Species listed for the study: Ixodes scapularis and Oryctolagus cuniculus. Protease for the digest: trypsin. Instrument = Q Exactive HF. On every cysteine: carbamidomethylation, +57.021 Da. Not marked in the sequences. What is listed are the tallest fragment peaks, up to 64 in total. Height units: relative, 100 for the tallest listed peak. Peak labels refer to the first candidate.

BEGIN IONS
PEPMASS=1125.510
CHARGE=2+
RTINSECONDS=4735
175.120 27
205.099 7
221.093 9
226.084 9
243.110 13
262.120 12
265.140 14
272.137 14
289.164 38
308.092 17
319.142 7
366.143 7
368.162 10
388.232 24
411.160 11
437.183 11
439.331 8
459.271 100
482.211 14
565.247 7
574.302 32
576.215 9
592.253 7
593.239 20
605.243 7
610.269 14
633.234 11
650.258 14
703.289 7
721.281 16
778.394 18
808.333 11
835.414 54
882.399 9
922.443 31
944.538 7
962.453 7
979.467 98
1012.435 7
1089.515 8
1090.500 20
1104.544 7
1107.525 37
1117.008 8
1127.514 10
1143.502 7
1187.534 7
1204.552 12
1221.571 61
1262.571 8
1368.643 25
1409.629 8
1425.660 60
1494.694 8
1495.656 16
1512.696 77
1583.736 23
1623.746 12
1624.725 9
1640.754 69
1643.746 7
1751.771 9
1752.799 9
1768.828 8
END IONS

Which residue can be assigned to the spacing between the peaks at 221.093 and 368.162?
The gap equals 147.069 and corresponds to phenylalanine (F), which has a residue mass of 147.068.

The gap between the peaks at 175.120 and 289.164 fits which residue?
A residue mass of 114.043, that of asparagine (N), matches the observed gap of 114.044.

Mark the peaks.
{"y1+": 175.12, "y2+": 289.16, "y3+": 388.23, "y4+": 459.27, "y5+": 574.30, "y7+": 778.39, "y8+": 835.41, "y9+": 922.44, "y10+": 979.47, "y11+": 1107.53, "y12+": 1221.57, "y13+": 1368.64, "y14+": 1425.66, "y15+": 1512.70, "y16+": 1583.74, "y17+": 1640.75, "y18+": 1768.83, "b2+": 221.09, "b3+": 368.16, "b4+": 482.21, "b5+": 610.27, "b11+": 1143.50, "y2-NH3+": 272.14, "y10-NH3+": 962.45, "y11-H2O+": 1089.52, "y11-NH3+": 1090.50, "y12-NH3+": 1204.55, "y15-H2O+": 1494.69, "y15-NH3+": 1495.66, "y17-NH3+": 1623.75, "y18-NH3+": 1751.77, "b5-H2O+": 592.25, "b5-NH3+": 593.24, "b6-NH3+": 650.26, "b8-NH3+": 808.33, "b10-NH3+": 1012.44, "prec-NH3++": 1117.01, "internal GF": 205.10, "internal NQ": 243.11, "internal FN": 262.12, "internal GFN": 319.14}

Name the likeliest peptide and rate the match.
#1 YGFNQGASGFNQGSGGFDAVNR | 99%